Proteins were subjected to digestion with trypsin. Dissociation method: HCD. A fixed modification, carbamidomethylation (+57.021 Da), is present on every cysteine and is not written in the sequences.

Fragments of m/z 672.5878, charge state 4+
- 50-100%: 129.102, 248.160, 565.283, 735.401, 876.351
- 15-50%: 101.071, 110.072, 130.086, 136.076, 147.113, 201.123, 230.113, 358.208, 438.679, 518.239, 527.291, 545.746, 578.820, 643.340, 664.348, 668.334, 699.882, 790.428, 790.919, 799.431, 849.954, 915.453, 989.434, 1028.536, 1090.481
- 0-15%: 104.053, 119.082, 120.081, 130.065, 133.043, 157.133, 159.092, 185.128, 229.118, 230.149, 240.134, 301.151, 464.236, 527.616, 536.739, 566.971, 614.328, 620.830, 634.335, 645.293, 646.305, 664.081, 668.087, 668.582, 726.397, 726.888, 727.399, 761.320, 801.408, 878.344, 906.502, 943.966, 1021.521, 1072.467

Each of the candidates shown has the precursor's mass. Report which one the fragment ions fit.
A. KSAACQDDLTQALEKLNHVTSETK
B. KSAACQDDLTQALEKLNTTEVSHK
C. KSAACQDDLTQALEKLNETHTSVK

Choice A, KSAACQDDLTQALEKLNHVTSETK. Matches (b and y ions) = 27 for A, 24 for B and 24 for C.

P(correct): 99%
Marked peaks:
- 101.071: Imm-Q
- 110.072: Imm-H
- 129.102: y1-H2O
- 130.086: y1-NH3
- 133.043: Imm-C(cam)
- 147.113: y1
- 157.133: int(AL-CO)
- 185.128: int(AL)
- 201.123: int(VT)
- 229.118: int(DL)
- 230.113: int(TQ)
- 230.149: y2-H2O
- 248.160: y2
- 301.151: int(TQA)
- 358.208: b4
- 438.679: b8 2+
- 464.236: y4
- 518.239: b5
- 536.739: b10-H2O 2+
- 545.746: b10 2+
- 565.283: y5
- 566.971: y15 3+
- 578.820: y10 2+
- 634.335: y11-H2O 2+
- 643.340: y11 2+
- 645.293: b12 2+
- 664.348: y6
- 668.087: precursor-H2O 4+
- 668.334: precursor-NH3 4+
- 668.582: precursor-NH3 4+ isotope
- 699.882: y12 2+
- 726.397: y13-H2O 2+
- 726.888: y13-NH3 2+
- 735.401: y13 2+
- 761.320: b7
- 790.428: y14-H2O 2+
- 790.919: y14-NH3 2+
- 799.431: y14 2+
- 801.408: y7
- 849.954: y15 2+
- 876.351: b8
- 906.502: y16 2+
- 915.453: y8
- 943.966: b17 2+
- 989.434: b9
- 1021.521: y18 2+
- 1028.536: y9
- 1072.467: b10-H2O
- 1090.481: b10